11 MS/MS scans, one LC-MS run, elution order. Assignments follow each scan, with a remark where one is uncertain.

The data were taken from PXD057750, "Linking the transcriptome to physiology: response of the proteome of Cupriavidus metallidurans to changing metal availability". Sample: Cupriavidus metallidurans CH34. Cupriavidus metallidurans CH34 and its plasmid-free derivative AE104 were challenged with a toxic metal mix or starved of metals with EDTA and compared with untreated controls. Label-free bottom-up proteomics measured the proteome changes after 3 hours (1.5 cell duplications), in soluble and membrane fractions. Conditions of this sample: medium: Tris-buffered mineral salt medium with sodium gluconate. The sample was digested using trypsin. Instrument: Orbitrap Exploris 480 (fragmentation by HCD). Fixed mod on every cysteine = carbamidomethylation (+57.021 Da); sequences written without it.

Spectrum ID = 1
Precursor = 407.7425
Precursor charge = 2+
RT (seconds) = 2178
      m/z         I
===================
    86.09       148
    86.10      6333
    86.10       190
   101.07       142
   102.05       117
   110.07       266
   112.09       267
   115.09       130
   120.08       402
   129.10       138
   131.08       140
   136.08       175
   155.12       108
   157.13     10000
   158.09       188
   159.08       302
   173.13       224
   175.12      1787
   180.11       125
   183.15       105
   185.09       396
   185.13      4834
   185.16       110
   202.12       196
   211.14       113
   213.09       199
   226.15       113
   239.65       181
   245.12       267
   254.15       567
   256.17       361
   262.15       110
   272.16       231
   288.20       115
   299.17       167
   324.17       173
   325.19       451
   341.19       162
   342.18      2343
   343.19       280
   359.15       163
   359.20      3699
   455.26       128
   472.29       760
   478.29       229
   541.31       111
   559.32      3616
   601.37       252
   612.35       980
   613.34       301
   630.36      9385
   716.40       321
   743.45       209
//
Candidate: ALASIPSR
How sure: very high
Modified residues: none
Elemental formula: C35H63N11O11
Measured neutral mass: 813.470 Da
Residues whose order the peaks leave open: none
Matched peaks: 175.12 (y(1)); 262.15 (y(2)); 359.20 (y(3)); 472.29 (y(4)); 559.32 (y(5)); 630.36 (y(6)); 743.45 (y(7)); 185.13 (b(2)); 256.17 (b(3)); 158.09 (y(1)-NH3); 245.12 (y(2)-NH3); 341.19 (y(3)-H2O); 342.18 (y(3)-NH3); 455.26 (y(4)-NH3); 541.31 (y(5)-H2O); 612.35 (y(6)-H2O); 325.19 (b(4)-H2O); 157.13 (a(2)); 131.08 (internal AS-CO); 159.08 (internal AS); 183.15 (internal IP-CO); 185.09 (internal PS); 211.14 (internal IP); 254.15 (internal LAS-H2O); 272.16 (internal LAS); 86.10 (imm L/I); 112.09 (imm R-NH3)

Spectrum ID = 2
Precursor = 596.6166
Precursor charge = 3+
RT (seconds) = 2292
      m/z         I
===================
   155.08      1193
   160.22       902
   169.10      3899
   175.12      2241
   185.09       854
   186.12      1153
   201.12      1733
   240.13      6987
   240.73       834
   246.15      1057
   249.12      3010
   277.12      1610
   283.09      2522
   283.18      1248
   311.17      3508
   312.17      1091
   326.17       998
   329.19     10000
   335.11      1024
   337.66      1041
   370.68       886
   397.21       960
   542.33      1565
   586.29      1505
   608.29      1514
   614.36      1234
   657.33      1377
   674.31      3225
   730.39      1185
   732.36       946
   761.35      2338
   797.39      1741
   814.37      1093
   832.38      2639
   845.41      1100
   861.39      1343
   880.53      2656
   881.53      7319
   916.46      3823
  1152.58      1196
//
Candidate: DLKDNEQLASPDDTAR
How sure: high
Modified residues: none
Elemental formula: C72H118N22O31
Measured neutral mass: 1786.828 Da
Residues whose order the peaks leave open: D1-N5, E6-L8, P11-T14
Matched peaks: 175.12 (y(1)); 246.15 (y(2)); 674.31 (y(6)); 337.66 (y(6)++); 761.35 (y(7)); 832.38 (y(8)); 586.29 (b(5)); 329.19 (y(3)-H2O); 814.37 (y(8)-H2O); 201.12 (a(2))

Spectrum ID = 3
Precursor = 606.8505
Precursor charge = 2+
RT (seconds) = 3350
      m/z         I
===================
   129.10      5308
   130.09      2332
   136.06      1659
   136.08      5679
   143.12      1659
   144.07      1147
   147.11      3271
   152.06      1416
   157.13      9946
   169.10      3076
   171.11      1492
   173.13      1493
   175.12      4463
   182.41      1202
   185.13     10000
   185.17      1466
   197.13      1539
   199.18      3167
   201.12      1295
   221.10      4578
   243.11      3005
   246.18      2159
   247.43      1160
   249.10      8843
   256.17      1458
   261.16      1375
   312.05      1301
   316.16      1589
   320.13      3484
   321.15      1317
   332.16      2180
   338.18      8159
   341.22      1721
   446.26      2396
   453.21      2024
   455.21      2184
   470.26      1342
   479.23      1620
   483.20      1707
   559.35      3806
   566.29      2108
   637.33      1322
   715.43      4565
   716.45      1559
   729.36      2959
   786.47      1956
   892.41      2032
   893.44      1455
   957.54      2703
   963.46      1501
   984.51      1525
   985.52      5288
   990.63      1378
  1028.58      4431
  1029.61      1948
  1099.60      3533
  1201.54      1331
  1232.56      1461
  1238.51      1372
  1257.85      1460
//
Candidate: IAAGNAGVIAEVK
How sure: very high
Modified residues: none
Elemental formula: C53H93N15O17
Measured neutral mass: 1211.686 Da
Residues whose order the peaks leave open: G4-N5, G7-V8, A10-E11
Matched peaks: 147.11 (y(1)); 246.18 (y(2)); 446.26 (y(4)); 559.35 (y(5)); 715.43 (y(7)); 786.47 (y(8)); 957.54 (y(10)); 1028.58 (y(11)); 1099.60 (y(12)); 185.13 (b(2)); 256.17 (b(3)); 129.10 (y(1)-H2O); 130.09 (y(1)-NH3); 470.26 (y(10)-H2O++); 637.33 (b(8)-NH3); 157.13 (a(2)); 243.11 (internal AGN)

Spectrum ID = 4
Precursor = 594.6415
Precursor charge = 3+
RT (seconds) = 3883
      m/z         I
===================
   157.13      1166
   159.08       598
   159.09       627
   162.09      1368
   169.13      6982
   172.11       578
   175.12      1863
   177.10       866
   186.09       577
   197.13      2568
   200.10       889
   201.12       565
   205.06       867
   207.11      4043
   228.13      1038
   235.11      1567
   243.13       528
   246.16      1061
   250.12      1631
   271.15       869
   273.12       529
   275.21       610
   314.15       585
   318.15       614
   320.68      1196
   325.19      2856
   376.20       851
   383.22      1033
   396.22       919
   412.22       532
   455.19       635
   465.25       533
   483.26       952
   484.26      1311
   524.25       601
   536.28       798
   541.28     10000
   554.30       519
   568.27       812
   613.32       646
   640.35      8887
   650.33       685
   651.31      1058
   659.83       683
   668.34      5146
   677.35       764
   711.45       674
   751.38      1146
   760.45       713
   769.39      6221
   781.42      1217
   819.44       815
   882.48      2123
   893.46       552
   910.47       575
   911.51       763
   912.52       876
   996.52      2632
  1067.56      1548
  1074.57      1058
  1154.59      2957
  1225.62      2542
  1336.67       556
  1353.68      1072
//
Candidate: NYGM(ox)LIGEQTAEAIKK
How sure: low
Measured neutral mass: 1780.903 Da
Matched peaks: 275.21 (y(2)); 760.45 (y(7)); 1074.57 (y(10)); 250.12 (a(2))
Likely co-fragmented peptide: FSPVQASANLEVGTHAR (3+, m/z 595.31): 175.12 (y(1)); 235.11 (b(2)); 246.16 (y(2)); 383.22 (y(3)); 484.26 (y(4)); 541.28 (y(5)); 640.35 (y(6)); 769.39 (y(7)); 882.48 (y(8)); 996.52 (y(9)); 1067.56 (y(10)); 1154.59 (y(11)); 1225.62 (y(12)); 1353.68 (y(13))

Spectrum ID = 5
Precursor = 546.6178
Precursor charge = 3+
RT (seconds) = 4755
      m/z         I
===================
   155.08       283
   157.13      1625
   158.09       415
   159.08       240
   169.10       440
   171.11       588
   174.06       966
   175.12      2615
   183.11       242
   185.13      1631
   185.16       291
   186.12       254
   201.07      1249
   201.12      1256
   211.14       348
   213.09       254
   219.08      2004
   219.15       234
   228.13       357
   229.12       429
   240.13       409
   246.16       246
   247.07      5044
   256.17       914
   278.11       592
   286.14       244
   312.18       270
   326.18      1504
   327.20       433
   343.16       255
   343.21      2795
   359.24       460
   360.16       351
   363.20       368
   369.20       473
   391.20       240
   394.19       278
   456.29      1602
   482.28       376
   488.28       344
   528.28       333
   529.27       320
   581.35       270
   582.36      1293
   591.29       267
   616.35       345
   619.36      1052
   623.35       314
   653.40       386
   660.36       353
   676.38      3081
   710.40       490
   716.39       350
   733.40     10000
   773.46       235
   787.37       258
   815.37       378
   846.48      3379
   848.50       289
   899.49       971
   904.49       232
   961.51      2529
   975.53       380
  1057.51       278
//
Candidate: LEDRDWIEVIGHR
How sure: high
Modified residues: none
Elemental formula: C72H112N22O22
Measured neutral mass: 1636.832 Da
Residues whose order the peaks leave open: L1-W6
Matched peaks: 175.12 (y(1)); 312.18 (y(2)); 369.20 (y(3)); 482.28 (y(4)); 581.35 (y(5)); 710.40 (y(6)); 815.37 (b(6)); 158.09 (y(1)-NH3); 787.37 (a(6))
Likely co-fragmented peptide: MDLGGYLPAR (2+, m/z 546.78): 246.16 (y(2)); 247.07 (b(2)); 343.21 (y(3)); 360.16 (b(3)); 456.29 (y(4)); 619.36 (y(5)); 676.38 (y(6)); 733.40 (y(7)); 846.48 (y(8)); 961.51 (y(9))

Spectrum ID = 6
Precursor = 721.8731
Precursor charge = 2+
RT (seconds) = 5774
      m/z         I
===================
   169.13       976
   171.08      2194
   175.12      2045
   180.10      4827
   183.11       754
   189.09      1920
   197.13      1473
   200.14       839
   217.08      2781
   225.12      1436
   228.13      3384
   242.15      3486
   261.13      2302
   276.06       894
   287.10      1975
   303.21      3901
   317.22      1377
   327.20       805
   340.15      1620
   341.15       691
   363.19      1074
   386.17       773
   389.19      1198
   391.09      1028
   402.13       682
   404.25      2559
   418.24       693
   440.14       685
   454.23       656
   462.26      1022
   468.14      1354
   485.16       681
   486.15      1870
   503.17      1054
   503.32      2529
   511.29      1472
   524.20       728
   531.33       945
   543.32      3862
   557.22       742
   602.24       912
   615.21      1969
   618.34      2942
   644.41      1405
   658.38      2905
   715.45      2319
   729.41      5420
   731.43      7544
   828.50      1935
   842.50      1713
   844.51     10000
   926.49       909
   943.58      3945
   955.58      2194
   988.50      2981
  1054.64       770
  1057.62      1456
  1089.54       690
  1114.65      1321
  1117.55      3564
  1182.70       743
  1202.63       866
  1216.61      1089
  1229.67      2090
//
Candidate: (pyro)-QLDCDLAIIDKR
How sure: high
Modified residues: cyclisation to pyroglutamate on the N-terminus
Elemental formula: C61H103N17O21S
Measured neutral mass: 1441.732 Da
Residues whose order the peaks leave open: Q1-L2, C4-D5
Matched peaks: 175.12 (y(1)); 303.21 (y(2)); 418.24 (y(3)); 531.33 (y(4)); 644.41 (y(5)); 715.45 (y(6)); 225.12 (b(2)); 340.15 (b(3)); 615.21 (b(5)); 197.13 (a(2))
Likely co-fragmented peptide: LM(ox)QVLLAPVVSEK (2+, m/z 721.92): 261.13 (b(2)); 363.19 (y(3)); 462.26 (y(4)); 658.38 (y(6)); 729.41 (y(7)); 842.50 (y(8)); 955.58 (y(9)); 1054.64 (y(10))

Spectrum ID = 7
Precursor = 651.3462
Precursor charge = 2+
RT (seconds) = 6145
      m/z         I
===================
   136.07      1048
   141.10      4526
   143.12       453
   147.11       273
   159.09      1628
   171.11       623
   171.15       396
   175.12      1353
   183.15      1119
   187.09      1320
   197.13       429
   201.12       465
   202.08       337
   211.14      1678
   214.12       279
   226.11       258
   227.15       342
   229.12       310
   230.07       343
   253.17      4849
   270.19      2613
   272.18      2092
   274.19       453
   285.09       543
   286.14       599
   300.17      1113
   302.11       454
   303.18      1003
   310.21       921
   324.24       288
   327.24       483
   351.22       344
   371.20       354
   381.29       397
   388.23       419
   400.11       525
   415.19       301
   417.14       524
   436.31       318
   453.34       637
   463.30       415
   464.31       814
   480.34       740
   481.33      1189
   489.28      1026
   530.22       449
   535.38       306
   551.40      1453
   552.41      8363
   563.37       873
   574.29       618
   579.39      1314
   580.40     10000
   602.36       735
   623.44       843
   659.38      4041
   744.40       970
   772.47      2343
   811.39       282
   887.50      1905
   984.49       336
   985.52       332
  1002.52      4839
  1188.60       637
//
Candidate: LWDDLGLTNVR
How sure: very high
Modified residues: none
Elemental formula: C58H92N16O18
Measured neutral mass: 1300.678 Da
Residues whose order the peaks leave open: none
Matched peaks: 175.12 (y(1)); 274.19 (y(2)); 388.23 (y(3)); 489.28 (y(4)); 602.36 (y(5)); 659.38 (y(6)); 772.47 (y(7)); 887.50 (y(8)); 1002.52 (y(9)); 1188.60 (y(10)); 300.17 (b(2)); 415.19 (b(3)); 530.22 (b(4)); 371.20 (y(3)-NH3); 984.49 (y(9)-H2O); 272.18 (a(2)); 286.14 (internal DLG); 417.14 (internal WDD); 159.09 (imm W)

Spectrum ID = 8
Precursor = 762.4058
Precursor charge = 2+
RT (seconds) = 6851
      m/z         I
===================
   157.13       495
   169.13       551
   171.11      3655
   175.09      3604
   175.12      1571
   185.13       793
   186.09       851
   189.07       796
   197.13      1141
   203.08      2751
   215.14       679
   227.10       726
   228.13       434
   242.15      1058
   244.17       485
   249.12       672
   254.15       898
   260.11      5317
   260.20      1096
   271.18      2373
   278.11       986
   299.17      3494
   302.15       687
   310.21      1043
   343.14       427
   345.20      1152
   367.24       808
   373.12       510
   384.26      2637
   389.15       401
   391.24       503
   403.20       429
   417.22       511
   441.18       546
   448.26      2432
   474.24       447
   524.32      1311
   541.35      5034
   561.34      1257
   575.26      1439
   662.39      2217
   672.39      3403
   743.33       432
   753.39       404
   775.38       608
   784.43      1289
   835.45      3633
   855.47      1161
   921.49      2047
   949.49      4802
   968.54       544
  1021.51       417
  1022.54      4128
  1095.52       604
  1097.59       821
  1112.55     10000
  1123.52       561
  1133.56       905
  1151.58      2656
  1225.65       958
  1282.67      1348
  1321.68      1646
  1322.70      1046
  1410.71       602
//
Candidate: LGAGIYNYMPVGLR
How sure: very high
Modified residues: none
Elemental formula: C70H110N18O18S
Measured neutral mass: 1522.797 Da
Residues whose order the peaks leave open: P10-L13
Matched peaks: 175.12 (y(1)); 541.35 (y(5)); 672.39 (y(6)); 835.45 (y(7)); 949.49 (y(8)); 1112.55 (y(9)); 1225.65 (y(10)); 1282.67 (y(11)); 1410.71 (y(13)); 171.11 (b(2)); 242.15 (b(3)); 299.17 (b(4)); 271.18 (y(2)-NH3); 524.32 (y(5)-NH3); 1095.52 (y(9)-NH3); 753.39 (parent-H2O++); 169.13 (internal PV-CO); 186.09 (internal GAG); 197.13 (internal PV); 254.15 (internal PVG); 278.11 (internal YN); 367.24 (internal PVGL); 441.18 (internal YNY)

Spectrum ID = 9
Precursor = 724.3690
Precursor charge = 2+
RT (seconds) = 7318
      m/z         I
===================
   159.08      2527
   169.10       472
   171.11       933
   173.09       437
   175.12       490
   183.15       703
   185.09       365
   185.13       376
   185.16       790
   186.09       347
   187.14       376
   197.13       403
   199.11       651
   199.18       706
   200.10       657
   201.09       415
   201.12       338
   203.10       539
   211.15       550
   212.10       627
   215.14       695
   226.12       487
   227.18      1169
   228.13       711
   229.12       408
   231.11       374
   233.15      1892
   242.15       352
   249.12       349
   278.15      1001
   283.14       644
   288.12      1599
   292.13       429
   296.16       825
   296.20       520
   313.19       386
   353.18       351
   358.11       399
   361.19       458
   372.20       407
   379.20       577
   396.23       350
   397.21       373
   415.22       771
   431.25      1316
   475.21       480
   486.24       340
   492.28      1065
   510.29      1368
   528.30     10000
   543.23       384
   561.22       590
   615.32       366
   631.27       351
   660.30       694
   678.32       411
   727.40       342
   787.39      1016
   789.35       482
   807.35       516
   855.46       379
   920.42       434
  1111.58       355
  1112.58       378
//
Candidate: SAEFGSVELPPTTL
How sure: very high
Modified residues: none
Elemental formula: C65H102N14O23
Measured neutral mass: 1446.723 Da
Residues whose order the peaks leave open: S1-A2, F4-V7, P11-T12, T13-L14
Matched peaks: 233.15 (y(2)); 431.25 (y(4)); 528.30 (y(5)); 159.08 (b(2)); 288.12 (b(3)); 678.32 (b(7)); 807.35 (b(8)); 920.42 (b(9)); 215.14 (y(2)-H2O); 510.29 (y(5)-H2O); 561.22 (b(6)-H2O); 660.30 (b(7)-H2O); 789.35 (b(8)-H2O); 171.11 (internal PT-CO); 173.09 (internal AE-CO); 183.15 (internal LP-CO); 185.09 (internal TT-H2O); 199.11 (internal PT); 201.09 (internal AE); 201.12 (internal VE-CO); 203.10 (internal TT); 211.15 (internal LP); 229.12 (internal VE); 278.15 (internal PPT-H2O); 292.13 (internal FGS); 296.16 (internal PPT); 397.21 (internal PPTT)

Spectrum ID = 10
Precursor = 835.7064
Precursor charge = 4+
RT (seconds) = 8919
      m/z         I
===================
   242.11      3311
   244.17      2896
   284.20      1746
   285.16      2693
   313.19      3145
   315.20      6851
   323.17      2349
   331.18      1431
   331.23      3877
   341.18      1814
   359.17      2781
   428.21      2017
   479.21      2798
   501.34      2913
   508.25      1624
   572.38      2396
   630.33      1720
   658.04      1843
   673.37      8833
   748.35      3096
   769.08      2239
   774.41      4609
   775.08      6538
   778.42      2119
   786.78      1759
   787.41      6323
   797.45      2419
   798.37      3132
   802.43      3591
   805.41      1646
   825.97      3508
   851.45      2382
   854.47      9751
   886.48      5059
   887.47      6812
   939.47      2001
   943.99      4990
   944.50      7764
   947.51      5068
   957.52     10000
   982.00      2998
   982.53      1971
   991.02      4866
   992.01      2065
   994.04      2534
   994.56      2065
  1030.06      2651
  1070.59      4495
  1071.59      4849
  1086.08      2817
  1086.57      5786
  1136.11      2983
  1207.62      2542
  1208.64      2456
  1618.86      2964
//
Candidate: LSYDPIKDFKPIANVANVANVIAVNPNFPAK
How sure: high
Modified residues: none
Elemental formula: C155H243N39O43
Measured neutral mass: 3338.796 Da
Residues whose order the peaks leave open: L1-D4, P5-K10, P11-V15, A16-N17, V18-N20, P26-F28, P29-K31
Matched peaks: 315.20 (y(3)); 673.37 (y(6)); 787.41 (y(7)); 886.48 (y(8)); 957.52 (y(9)); 1070.59 (y(10)); 479.21 (b(4)); 1207.62 (b(10)); 851.45 (b(15)++); 943.99 (b(17)++); 1086.08 (b(20)++); 284.20 (internal VIA); 285.16 (internal ANV); 359.17 (internal PNF); 944.50 (b(17)++ M+1); 1071.59 (y(10) M+1)

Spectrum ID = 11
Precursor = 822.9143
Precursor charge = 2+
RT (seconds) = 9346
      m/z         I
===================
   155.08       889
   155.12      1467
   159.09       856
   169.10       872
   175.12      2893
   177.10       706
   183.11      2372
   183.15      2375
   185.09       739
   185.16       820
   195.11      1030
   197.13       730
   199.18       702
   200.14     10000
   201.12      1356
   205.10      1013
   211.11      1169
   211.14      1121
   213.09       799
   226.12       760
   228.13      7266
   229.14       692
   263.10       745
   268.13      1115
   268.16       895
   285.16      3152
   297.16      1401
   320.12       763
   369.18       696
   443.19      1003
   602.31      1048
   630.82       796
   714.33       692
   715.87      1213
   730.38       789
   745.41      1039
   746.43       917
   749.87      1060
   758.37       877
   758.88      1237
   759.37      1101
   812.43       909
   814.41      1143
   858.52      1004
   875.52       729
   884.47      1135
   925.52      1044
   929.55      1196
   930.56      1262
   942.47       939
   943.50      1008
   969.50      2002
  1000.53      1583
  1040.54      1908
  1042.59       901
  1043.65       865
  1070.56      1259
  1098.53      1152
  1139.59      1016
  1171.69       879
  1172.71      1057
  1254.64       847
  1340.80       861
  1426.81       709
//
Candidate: VGSFDVDLTIEFFR
How sure: high
Modified residues: none
Elemental formula: C77H113N17O23
Measured neutral mass: 1643.814 Da
Residues whose order the peaks leave open: V1-F4, D5-V6, T9-F13
Matched peaks: 175.12 (y(1)); 812.43 (y(6)); 925.52 (y(7)); 1040.54 (y(8)); 1254.64 (y(10)); 226.12 (b(3)-H2O)